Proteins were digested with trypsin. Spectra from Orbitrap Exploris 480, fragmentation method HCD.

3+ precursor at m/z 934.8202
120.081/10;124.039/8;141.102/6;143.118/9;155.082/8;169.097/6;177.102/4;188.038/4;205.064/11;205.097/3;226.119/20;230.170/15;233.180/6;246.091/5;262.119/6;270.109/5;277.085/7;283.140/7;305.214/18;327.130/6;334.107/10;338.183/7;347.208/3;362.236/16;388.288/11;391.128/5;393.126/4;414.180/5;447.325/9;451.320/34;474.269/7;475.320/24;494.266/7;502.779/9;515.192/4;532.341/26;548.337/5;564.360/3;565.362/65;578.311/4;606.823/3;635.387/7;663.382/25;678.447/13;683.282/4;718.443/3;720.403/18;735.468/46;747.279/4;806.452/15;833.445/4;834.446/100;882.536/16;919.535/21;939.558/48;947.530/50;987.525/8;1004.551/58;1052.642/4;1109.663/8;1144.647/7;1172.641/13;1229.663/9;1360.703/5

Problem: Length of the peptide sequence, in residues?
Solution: Residues: 23.

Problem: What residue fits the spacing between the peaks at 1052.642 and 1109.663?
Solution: The separation is 57.021, consistent with glycine (G) at residue mass 57.021.

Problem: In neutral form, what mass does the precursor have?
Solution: The m/z less the proton mass (1.00728), all multiplied by 3, is 2801.439 Da.

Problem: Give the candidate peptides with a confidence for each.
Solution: (+304.21)-GIGMGNIGPAGMGM(+15.99)EGIGFGINK(+304.21)
Match confidence: 90%
Also possible: (+304.21)-GIGMGNIGPAGM(+15.99)GMEGIGFGINK(+304.21), 5%
Same sequence; the site is what is uncertain.

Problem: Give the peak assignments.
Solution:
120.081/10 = immonium F;124.039/8 = ?;141.102/6 = PA-CO internal;143.118/9 = ?;155.082/8 = GP internal;169.097/6 = PA internal;177.102/4 = GF-CO internal;188.038/4 = ?;205.064/11 = GM(+15.99) internal;205.097/3 = GF internal;226.119/20 = GPA internal;230.170/15 = ?;233.180/6 = ?;246.091/5 = GMG internal;262.119/6 = GFG internal;270.109/5 = ?;277.085/7 = M(+15.99)E internal;283.140/7 = GPAG internal;305.214/18 = cleaved tag;327.130/6 = ?;334.107/10 = GM(+15.99)E internal;338.183/7 = ?;347.208/3 = ?;362.236/16 = b1;388.288/11 = ?;391.128/5 = GM(+15.99)EG internal;393.126/4 = GMGM(+15.99) internal;414.180/5 = PAGMG internal;447.325/9 = a2;451.320/34 = y1;474.269/7 = ?;475.320/24 = b2;494.266/7 = ?;502.779/9 = ?;515.192/4 = ?;532.341/26 = b3;548.337/5 = y2-NH3;564.360/3 = ?;565.362/65 = y2;578.311/4 = ?;606.823/3 = ?;635.387/7 = a4;663.382/25 = b4;678.447/13 = y3;683.282/4 = ?;718.443/3 = y4-NH3;720.403/18 = b5;735.468/46 = y4;747.279/4 = ?;806.452/15 = a6;833.445/4 = ?;834.446/100 = b6;882.536/16 = y5;919.535/21 = a7;939.558/48 = y6;947.530/50 = b7;987.525/8 = b8-NH3;1004.551/58 = b8;1052.642/4 = y7;1109.663/8 = y8;1144.647/7 = a10;1172.641/13 = b10;1229.663/9 = b11;1360.703/5 = b12

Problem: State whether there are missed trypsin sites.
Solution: None present.

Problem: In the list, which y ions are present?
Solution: y1, y2, y3, y4, y5, y6, y7 and y8.

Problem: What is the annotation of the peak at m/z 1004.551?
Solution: m/z 1004.551 represents b8, namely the first 8 residues (GIGMGNIG), charge 1+.

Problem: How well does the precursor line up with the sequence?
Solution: Calculation gives m/z 934.8247, hence an error of -4.8 ppm.